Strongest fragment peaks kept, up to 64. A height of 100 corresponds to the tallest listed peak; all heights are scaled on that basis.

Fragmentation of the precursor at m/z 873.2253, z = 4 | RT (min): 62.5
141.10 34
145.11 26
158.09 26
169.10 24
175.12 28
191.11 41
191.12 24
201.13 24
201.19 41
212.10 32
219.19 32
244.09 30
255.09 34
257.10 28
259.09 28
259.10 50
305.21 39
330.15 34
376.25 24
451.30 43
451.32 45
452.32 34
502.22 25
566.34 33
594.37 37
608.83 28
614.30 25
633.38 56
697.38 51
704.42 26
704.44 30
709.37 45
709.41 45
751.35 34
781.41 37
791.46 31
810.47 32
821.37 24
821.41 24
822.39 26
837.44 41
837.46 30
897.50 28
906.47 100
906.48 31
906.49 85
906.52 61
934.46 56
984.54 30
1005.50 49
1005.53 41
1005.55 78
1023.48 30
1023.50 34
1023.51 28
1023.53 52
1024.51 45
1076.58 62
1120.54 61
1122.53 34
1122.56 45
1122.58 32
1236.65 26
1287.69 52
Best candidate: (itraq8)-SAGIASDVAASALVGASNVFGTAIASSLMDK(itraq8)
P(correct): 90%
Calculated mass: 3488.8646 Da
Error: +2.1 ppm
Explained intensity: 24%
Bonds covered: 12 of 30
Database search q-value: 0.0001
Residues whose order the peaks leave open: S1-I4, A10-A25
Peaks accounted for: 1005.55 is b8 | 1076.58 is b9 | 633.38 is b4 | 1287.69 is b12-H2O | 697.38 is y3 | 451.32 is y1 | 305.21 is intact tag | 566.34 is y2 | 810.47 is y4 | 791.46 is b6 | 906.48 is b7 | 984.54 is y6 | 897.50 is y5 | 704.42 is b5

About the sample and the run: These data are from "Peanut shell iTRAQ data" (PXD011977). Origin (species): Arachis hypogaea. Sample conditions: run type: fraction series; material: shell; extract: high-pH reversed-phase peptide fraction; itraq channels: mixed treatment conditions. Digestion was done with trypsin. The instrument in this experiment was TripleTOF 5600.